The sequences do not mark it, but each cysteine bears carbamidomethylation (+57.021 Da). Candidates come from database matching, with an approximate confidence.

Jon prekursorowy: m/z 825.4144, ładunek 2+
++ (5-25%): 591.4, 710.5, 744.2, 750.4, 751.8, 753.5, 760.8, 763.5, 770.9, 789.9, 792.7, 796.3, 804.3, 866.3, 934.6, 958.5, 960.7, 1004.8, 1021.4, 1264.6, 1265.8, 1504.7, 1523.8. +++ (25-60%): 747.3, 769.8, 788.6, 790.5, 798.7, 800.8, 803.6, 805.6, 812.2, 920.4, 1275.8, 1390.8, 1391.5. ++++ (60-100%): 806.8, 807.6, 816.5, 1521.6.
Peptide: KGVTQDTDLTTDDLK
How sure: 99%
Mods: none | Elemental formula: C68H116N18O29 | Calculated mass: 1648.8156 Da | Error: -0.8 ppm | Share of listed intensity explained: 29% | Bonds covered: 9 of 14 | From protein: Pyruvate, phosphate dikinase (KP509_21G000900, A0A8T2S8S2) | Residues: 248-262 | Measured neutral mass: 1648.814 Da | Order not fixed by the main ion series: G2-T4, Q5-D6, T11-D12, L14-K15
Peak assignments: 816.5 (precursor-H2O++), 1521.6 (y14), 1275.8 (b12), 1390.8 (b13), 920.4 (y8), 805.6 (y7), 958.5 (b9), 1021.4 (y9), 1504.7 (y14-NH3), 591.4 (y5), 1264.6 (y11)

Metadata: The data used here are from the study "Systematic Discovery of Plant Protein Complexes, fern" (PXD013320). Sample species: Ceratopteris richardii. Experimental condition: run type: fraction series; material: frond extract; extract: native extract, size exclusion chromatography. Peptides were produced with trypsin as the protease. Mass spectrometer: Orbitrap Fusion. Fragment masses are of low resolution, good to about 0.5 m/z.